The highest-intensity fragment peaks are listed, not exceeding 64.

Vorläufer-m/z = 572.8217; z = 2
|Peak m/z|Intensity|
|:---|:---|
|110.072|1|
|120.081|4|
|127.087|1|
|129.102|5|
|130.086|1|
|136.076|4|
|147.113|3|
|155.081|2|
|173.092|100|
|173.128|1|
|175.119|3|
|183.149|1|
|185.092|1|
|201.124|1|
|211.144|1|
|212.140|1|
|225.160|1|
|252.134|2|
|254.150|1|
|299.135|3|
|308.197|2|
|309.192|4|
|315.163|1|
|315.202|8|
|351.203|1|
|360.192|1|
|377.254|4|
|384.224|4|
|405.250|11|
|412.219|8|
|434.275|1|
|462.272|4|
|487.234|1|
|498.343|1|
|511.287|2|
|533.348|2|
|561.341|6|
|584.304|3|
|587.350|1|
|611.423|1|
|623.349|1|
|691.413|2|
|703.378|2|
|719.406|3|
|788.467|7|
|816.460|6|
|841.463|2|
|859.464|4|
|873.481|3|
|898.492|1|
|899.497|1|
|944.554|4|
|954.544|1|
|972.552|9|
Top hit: VGPPPLPSGGLPG
Assignment confidence: 80%
Precursor neutral mass: 1143.629 Da
Peaks accounted for: 129.102 is a2, 155.081 is y2-H2O, 173.092 is y2, 183.149 is int. PL-CO, 185.092 is int. PS, 211.144 is int. PL, 252.134 is int. GPP, 254.150 is b3, 299.135 is int. PSGG, 308.197 is int. PPL, 351.203 is b4, 405.250 is int. PPPL, 412.219 is int. PSGGL, 533.348 is a6, 561.341 is b6, 584.304 is y7, 841.463 is b10-H2O, 859.464 is b10, 873.481 is y10-H2O, 944.554 is a11, 954.544 is b11-H2O, 972.552 is b11

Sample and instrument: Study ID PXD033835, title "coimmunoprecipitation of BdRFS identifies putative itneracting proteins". Species sampled: Brachypodium distachyon. Recorded for this sample: material: leaf; health: healthy; extract: co-immunoprecipitation eluate, in-gel trypsin digest. Digestion enzyme: trypsin. Analysis was carried out on Q Exactive HF. The software merged each recognised isotope cluster into one peak at charge 1.